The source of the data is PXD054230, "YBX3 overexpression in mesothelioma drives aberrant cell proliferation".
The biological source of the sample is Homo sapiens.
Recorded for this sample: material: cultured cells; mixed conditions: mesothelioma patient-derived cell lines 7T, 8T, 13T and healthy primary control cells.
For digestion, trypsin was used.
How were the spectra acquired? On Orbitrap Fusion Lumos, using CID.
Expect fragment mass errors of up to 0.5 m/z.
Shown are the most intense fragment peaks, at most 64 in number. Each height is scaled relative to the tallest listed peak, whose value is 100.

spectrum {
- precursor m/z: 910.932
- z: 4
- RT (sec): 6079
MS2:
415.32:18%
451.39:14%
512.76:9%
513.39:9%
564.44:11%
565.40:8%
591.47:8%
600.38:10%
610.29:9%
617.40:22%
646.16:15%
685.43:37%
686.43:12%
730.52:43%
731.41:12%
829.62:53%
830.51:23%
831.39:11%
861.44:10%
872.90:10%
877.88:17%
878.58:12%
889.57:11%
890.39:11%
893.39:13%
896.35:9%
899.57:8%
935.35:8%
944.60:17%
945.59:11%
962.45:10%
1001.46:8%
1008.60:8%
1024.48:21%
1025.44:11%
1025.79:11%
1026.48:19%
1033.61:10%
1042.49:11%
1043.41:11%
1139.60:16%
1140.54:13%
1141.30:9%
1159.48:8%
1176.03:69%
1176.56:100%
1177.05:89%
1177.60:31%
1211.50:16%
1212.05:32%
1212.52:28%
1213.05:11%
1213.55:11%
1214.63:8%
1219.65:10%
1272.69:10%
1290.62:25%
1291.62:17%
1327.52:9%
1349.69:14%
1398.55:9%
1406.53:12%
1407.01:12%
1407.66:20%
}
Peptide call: (+304.21)-ALGALVDN(+0.98)C(+57.02)APGLC(+57.02)PDWEAWDPNQPVENAR
Est. probability: 0.40
Lower-ranked matches: anything else (prob. 0.60)
Precursor neutral mass: 3639.699 Da
What each peak is:
| m/z | ion |
|---|---|
| 512.76 | y9(2+) |
| 617.40 | b4 |
| 685.43 | y6 |
| 686.43 | y6 13C |
| 730.52 | b5 |
| 731.41 | b5 13C |
| 829.62 | b6 |
| 830.51 | b6 13C |
| 944.60 | b7 |
| 945.59 | b7 13C |
| 962.45 | y16(2+) |
| 1024.48 | y9 |
| 1025.44 | y9 13C |
| 1042.49 | y17(2+) |
| 1139.60 | y10 |
| 1140.54 | y10 13C |
| 1176.03 | y20(2+) |
| 1211.50 | y21(2+) |
| 1219.65 | b9 |
| 1272.69 | b10-H2O |
| 1290.62 | b10 |
| 1406.53 | y24(2+) |